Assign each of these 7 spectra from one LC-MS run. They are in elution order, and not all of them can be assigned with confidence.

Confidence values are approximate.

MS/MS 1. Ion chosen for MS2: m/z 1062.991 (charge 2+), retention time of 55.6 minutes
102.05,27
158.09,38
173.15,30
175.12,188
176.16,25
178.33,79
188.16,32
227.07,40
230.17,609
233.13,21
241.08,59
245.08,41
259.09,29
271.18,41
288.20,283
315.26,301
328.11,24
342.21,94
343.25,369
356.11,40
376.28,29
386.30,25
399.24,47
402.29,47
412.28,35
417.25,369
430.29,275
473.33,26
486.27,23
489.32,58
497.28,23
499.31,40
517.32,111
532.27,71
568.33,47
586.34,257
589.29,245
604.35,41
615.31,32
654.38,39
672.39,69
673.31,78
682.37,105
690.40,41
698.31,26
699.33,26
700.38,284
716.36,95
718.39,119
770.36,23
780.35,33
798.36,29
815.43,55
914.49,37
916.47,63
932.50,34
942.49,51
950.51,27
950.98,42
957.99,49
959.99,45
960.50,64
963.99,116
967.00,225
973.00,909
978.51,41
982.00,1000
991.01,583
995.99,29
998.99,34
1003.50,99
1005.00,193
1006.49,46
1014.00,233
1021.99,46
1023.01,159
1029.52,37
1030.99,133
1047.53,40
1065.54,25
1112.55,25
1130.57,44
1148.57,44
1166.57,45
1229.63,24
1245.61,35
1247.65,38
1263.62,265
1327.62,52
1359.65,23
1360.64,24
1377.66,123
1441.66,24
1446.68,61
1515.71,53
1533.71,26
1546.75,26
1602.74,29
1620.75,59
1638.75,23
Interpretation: (tmt)-ISSSNPYST(ph)VTM(ox)DELR 55%; or (tmt)-ISSS(ph)NPYSTVTM(ox)DELR 25%; or (tmt)-ISSSNPYS(ph)TVTM(ox)DELR 15%
The fragments leave the site open.
Peak annotations (best match): 102.05 Imm-E | 158.09 y1-NH3 | 175.12 y1 | 230.17 whole tag | 271.18 y2-NH3 | 288.20 y2 | 315.26 a1 | 343.25 b1 | 399.24 y3-H2O | 402.29 a2 | 412.28 b2-H2O | 417.25 y3 | 430.29 b2 | 489.32 a3 | 499.31 b3-H2O | 517.32 b3 | 532.27 y4 | 586.34 b4-H2O | 604.35 b4 | 615.31 y5-CH4SO | 690.40 a5 | 700.38 b5-H2O | 716.36 y6-CH4SO | 718.39 b5 | 780.35 y6 | 815.43 y7-CH4SO | 950.51 a7 | 960.50 b7-H2O | 978.51 b7 | 1014.00 precursor-H3PO4^2 | 1030.99 precursor-CH4SO^2 | 1047.53 b8-H2O | 1065.54 b8 | 1148.57 b9-H3PO4 | 1247.65 b10-H3PO4 | 1327.62 b10-H2O | 1446.68 b11

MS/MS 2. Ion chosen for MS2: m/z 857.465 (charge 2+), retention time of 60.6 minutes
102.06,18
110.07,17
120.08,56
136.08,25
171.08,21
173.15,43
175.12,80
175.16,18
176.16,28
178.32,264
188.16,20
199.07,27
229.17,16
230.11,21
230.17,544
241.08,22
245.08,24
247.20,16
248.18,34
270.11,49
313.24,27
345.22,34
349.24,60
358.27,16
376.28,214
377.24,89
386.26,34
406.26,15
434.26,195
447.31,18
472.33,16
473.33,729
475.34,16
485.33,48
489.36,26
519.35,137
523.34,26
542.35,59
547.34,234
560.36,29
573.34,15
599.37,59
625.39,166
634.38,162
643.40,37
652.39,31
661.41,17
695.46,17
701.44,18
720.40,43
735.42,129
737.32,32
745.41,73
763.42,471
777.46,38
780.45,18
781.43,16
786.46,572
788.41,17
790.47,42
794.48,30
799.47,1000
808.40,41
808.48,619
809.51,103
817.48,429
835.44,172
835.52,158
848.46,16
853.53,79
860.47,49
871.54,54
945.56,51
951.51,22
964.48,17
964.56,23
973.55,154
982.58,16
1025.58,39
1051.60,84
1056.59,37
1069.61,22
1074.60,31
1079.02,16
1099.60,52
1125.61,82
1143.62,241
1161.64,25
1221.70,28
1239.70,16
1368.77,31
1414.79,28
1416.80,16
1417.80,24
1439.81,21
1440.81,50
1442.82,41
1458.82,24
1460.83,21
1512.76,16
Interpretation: (tmt)-FGISEPLTS(ph)PK(tmt) 95%
Molecular formula: C70[13C]8H127N14[15N]2O24P
Backbone bonds with an ion: 10 of 10
Peak annotations: 102.06 Imm-E | 120.08 Imm-F | 230.17 whole tag | 349.24 a1 | 358.27 y1-H2O | 376.28 y1 | 377.24 b1 | 406.26 a2 | 434.26 b2 | 473.33 y2 | 519.35 a3 | 542.35 y3-H3PO4 | 547.34 b3 | 634.38 b4 | 643.40 y4-H3PO4 | 735.42 a5 | 745.41 b5-H2O | 763.42 b5 | 808.48 precursor-H3PO4^2 | 848.46 precursor-H2O^2 | 853.53 y6-H3PO4 | 860.47 b6 | 945.56 a7 | 951.51 y6 | 973.55 b7 | 982.58 y7-H3PO4 | 1056.59 b8-H2O | 1069.61 y8-H3PO4 | 1074.60 b8 | 1143.62 b9-H3PO4 | 1239.70 y10-H3PO4
Apparently also in the isolation window: (tmt)-DQGGYEDFVEGLR (2+), giving 175.12 y1 | 345.22 y3 | 573.34 y5 | 720.40 y6 | 964.48 y8

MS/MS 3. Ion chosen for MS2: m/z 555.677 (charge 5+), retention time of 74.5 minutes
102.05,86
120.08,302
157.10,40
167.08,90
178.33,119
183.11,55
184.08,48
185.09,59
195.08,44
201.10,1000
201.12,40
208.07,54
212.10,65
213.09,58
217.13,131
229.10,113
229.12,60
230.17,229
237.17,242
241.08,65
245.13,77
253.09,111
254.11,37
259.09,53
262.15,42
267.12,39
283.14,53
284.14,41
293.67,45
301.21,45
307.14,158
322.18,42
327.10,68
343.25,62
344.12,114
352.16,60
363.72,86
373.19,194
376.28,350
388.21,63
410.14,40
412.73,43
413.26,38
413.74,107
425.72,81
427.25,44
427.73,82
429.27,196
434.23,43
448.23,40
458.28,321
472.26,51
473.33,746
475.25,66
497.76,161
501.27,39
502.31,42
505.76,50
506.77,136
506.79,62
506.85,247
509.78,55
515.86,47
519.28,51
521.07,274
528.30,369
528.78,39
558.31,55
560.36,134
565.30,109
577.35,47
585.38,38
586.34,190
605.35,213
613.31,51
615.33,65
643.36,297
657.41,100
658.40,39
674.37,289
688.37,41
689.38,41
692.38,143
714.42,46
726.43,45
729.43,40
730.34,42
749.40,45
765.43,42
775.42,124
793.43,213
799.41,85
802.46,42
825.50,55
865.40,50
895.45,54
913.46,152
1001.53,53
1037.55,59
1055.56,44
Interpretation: (tmt)-IDFSTPFQVEEVDDVS(ph)PSPK(tmt) 99%
Molecular formula: C116[13C]8H191N24[15N]2O43P
Backbone bonds with an ion: 10 of 19
Peak annotations: 102.05 Imm-E | 120.08 Imm-F | 230.17 whole tag | 237.17 y2^2 | 343.25 b1 | 363.72 y5-H3PO4^2 | 373.19 internal PFQ | 376.28 y1 | 413.26 y6-H3PO4^2 | 458.28 b2 | 472.26 internal PFQV | 473.33 y2 | 560.36 y3 | 577.35 a3 | 605.35 b3 | 657.41 y4 | 674.37 b4-H2O | 692.38 b4 | 726.43 y5-H3PO4 | 730.34 internal PFQVEE | 765.43 a5 | 775.42 b5-H2O | 793.43 b5 | 825.50 y6-H3PO4 | 1037.55 b7 | 1055.56 y8-H3PO4

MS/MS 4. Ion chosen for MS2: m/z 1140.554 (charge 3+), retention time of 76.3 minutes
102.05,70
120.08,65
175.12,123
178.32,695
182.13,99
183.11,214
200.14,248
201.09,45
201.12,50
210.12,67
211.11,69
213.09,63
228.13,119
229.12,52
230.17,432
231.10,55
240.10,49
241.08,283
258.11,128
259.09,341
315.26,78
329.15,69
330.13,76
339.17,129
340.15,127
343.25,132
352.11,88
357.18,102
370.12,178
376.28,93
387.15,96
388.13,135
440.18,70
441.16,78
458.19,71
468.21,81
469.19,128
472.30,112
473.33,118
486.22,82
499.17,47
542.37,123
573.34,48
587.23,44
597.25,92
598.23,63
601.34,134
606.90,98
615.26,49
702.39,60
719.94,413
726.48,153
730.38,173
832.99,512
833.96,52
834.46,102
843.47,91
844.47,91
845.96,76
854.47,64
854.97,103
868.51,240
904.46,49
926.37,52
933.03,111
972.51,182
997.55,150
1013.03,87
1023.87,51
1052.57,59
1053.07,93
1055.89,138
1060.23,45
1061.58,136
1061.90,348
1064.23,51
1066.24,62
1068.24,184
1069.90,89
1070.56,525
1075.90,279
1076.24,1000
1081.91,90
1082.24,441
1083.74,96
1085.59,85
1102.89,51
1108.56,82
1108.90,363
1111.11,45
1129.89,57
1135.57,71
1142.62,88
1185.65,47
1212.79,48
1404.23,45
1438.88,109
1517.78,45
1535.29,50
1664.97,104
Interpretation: (tmt)-LEEELELGFSAS(ph)PPSRS(ph)PPRFELSSLR 25%; or (tmt)-LEEELELGFSAS(ph)PPSRSPPRFELS(ph)SLR 10%; or (tmt)-LEEELELGFS(ph)ASPPSRS(ph)PPRFELSSLR 10%; or (tmt)-LEEELELGFSAS(ph)PPSRSPPRFELSS(ph)LR 10%
The fragments leave the site open.
Peak annotations (best match): 102.05 Imm-E | 120.08 Imm-F | 175.12 y1 | 230.17 whole tag | 315.26 a1 | 343.25 b1 | 472.30 b2 | 573.34 a3 | 601.34 b3 | 702.39 a4 | 730.38 b4 | 843.47 b5 | 844.47 b5 isotope | 854.47 y15-H3PO4^2 | 854.97 y15-H3PO4^2 isotope | 972.51 b6 | 1085.59 b7 | 1142.62 b8

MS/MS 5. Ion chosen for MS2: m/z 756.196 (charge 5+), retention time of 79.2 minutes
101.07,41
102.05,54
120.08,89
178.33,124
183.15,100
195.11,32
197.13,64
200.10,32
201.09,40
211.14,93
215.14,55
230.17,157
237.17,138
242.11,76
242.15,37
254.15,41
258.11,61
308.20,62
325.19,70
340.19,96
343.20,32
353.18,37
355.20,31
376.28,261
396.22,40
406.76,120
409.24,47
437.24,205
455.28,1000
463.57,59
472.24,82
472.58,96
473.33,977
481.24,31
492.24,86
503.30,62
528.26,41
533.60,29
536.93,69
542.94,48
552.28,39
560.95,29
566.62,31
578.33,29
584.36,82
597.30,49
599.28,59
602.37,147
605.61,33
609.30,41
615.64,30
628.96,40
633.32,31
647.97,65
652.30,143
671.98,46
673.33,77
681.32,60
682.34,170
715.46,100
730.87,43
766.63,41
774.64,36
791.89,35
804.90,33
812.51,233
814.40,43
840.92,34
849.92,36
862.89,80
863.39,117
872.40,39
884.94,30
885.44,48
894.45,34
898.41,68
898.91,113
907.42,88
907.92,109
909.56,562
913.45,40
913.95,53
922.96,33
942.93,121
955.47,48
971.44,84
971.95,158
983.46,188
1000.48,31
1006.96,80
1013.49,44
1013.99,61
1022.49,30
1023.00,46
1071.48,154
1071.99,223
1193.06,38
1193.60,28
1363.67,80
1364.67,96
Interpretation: (tmt)-SSVC(mmts)PPHPLTS(ph)PPSAAGAELGALTASIPPLEPK(tmt) 80%; or (tmt)-SSVC(mmts)PPHPLT(ph)SPPSAAGAELGALTASIPPLEPK(tmt) 20%
The fragments leave the site open.
Peak annotations (best match): 102.05 Imm-E | 183.15 internal PL-CO | 195.11 internal PP | 197.13 internal LT-H2O | 200.10 internal AAG | 201.09 internal AE | 211.14 internal PL | 215.14 internal LT | 230.17 whole tag | 237.17 y2^2 | 242.15 internal LGA | 258.11 internal GAE | 308.20 internal IPP | 340.19 internal PLE | 343.20 internal GALT | 353.18 internal PPSA | 376.28 y1 | 406.76 y5^2 | 437.24 internal PPLE | 455.28 y6^2 | 473.33 y2 | 481.24 internal PPSAAG | 492.24 b7^2 | 503.30 b3 | 584.36 y3-H2O | 597.30 b9^2 | 602.37 y3 | 652.30 b4 | 682.34 b11-H3PO4^2 | 715.46 y4 | 730.87 b12-H3PO4^2 | 812.51 y5 | 862.89 b14-H2O^2 | 863.39 b14-H2O^2 isotope | 898.41 b15-H2O^2 | 898.91 b15-H2O^2 isotope | 907.42 b15^2 | 907.92 b15^2 isotope | 909.56 y6 | 942.93 b16^2 | 955.47 a7 | 971.44 b17^2 | 971.95 b17^2 isotope | 983.46 b7 | 1006.96 b18^2 | 1022.49 b19-H3PO4^2 | 1023.00 b19-H3PO4^2 isotope | 1071.48 b19^2 | 1071.99 b19^2 isotope | 1193.60 b9 | 1363.67 b11-H3PO4 | 1364.67 b11-H3PO4 isotope

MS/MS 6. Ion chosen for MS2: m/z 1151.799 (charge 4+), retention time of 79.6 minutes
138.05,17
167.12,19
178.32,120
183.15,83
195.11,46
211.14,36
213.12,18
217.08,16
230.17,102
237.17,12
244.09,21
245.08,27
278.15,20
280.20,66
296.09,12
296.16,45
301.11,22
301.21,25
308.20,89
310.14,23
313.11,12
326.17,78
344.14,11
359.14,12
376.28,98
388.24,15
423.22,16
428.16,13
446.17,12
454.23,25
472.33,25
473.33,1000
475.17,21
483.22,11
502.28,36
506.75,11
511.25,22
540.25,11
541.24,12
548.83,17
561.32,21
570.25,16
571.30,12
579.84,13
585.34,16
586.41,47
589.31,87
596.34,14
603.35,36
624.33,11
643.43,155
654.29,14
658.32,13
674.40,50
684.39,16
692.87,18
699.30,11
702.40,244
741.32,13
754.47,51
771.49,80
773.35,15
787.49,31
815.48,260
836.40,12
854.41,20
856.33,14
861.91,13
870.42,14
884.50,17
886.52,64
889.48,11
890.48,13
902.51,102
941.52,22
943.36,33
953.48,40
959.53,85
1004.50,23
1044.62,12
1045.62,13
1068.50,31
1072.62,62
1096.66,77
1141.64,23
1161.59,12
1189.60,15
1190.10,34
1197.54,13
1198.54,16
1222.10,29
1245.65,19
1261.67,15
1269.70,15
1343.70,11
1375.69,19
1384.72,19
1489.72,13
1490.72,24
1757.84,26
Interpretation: (tmt)-ASNSLISGLS(ph)QDEEDPPLPPTPM(ox)NSLVDEC(mmts)PLDQGLPK(tmt) 95%
Molecular formula: C188[13C]8H318N45[15N]2O71PS3
Backbone bonds with an ion: 18 of 37
Peak annotations: 167.12 internal PP-CO | 183.15 internal PL-CO | 195.11 internal PP | 211.14 internal PL | 217.08 internal DE-CO | 230.17 whole tag | 237.17 y2^2 | 244.09 internal QD | 245.08 internal DE | 278.15 internal PPT-H2O | 296.16 internal PPT | 301.11 internal DQG | 301.21 b1 | 308.20 internal PPL | 310.14 internal DPP | 326.17 internal PLD | 344.14 internal VDE | 359.14 internal PM(ox)N | 376.28 y1 | 388.24 b2 | 423.22 internal DPPL | 446.17 internal PM(ox)NS | 454.23 internal PLDQ | 473.33 y2 | 475.17 internal C(mmts)PLD | 502.28 b3 | 511.25 internal PLDQG | 540.25 internal PPTPM(ox) | 548.83 y8^2 | 561.32 a4 | 571.30 b4-H2O | 586.41 y3 | 589.31 b4 | 603.35 internal PPLPPT | 624.33 internal PLDQGL | 643.43 y4 | 654.29 internal PPTPM(ox)N | 658.32 internal PM(ox)NSLV | 674.40 a5 | 684.39 b5-H2O | 702.40 b5 | 754.47 y5-NH3 | 771.49 y5 | 787.49 a6 | 815.48 b6 | 884.50 b7-H2O | 886.52 y6 | 902.51 b7 | 941.52 b8-H2O | 959.53 b8 | 1044.62 a9 | 1045.62 a9 isotope | 1072.62 b9 | 1096.66 y8 | 1141.64 b10-H3PO4 | 1245.65 y9 | 1269.70 b11-H3PO4 | 1384.72 b12-H3PO4 | 1489.72 y11 | 1757.84 b15-H3PO4

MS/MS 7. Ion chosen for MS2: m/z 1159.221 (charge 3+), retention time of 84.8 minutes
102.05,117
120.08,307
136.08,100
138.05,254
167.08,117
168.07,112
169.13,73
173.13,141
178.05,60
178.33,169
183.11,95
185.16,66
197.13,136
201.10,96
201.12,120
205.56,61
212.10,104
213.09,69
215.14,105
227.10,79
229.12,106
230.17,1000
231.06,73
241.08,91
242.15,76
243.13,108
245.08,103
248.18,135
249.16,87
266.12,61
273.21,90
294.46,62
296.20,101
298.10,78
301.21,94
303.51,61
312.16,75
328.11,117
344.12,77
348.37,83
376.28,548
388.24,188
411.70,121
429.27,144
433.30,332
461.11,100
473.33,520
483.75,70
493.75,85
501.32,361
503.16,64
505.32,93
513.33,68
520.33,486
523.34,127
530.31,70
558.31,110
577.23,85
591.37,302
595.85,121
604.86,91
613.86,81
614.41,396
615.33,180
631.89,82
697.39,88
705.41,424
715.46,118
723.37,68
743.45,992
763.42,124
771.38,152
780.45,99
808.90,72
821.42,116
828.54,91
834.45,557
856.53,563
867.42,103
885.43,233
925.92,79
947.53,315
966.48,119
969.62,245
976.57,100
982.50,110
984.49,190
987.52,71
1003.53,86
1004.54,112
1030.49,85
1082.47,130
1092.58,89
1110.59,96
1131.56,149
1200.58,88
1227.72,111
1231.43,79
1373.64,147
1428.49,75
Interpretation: (tmt)-SAILEILSS(ph)TVEDSGQYNC(mmts)YIENASGK(tmt) 45%; or (tmt)-SAILEILS(ph)STVEDSGQYNC(mmts)YIENASGK(tmt) 45%; or (tmt)-SAILEILSST(ph)VEDSGQYNC(mmts)YIENASGK(tmt) 10%
The fragments leave the site open.
Peak annotations (best match): 102.05 Imm-E | 136.08 Imm-Y | 173.13 internal LS-CO | 183.11 internal LS-H2O | 201.12 internal LS | 215.14 internal LE-CO | 229.12 internal VE | 230.17 whole tag | 243.13 internal LE | 245.08 internal ED | 376.28 y1 | 388.24 b2 | 433.30 y2 | 473.33 a3 | 501.32 b3 | 520.33 y3 | 591.37 y4 | 614.41 b4 | 705.41 y5 | 715.46 a5 | 743.45 b5 | 828.54 a6 | 834.45 y6 | 856.53 b6 | 947.53 y7 | 969.62 b7 | 1110.59 y8 | 1373.64 y10

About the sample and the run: Species: Mus musculus. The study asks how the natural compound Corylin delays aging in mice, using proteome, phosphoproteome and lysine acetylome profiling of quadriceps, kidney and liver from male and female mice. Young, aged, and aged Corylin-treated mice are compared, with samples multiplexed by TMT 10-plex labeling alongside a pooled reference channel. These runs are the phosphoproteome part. Sample details: strain: C57BL/6J; material: quadriceps muscle; extract: TiO2 phosphopeptide enrichment (acetyl-lysine flow-through); sex: male; mixed groups: young, aged, aged + Corylin, pooled reference. Proteins were cut into peptides with trypsin. Instrument for these spectra: Orbitrap Fusion Lumos.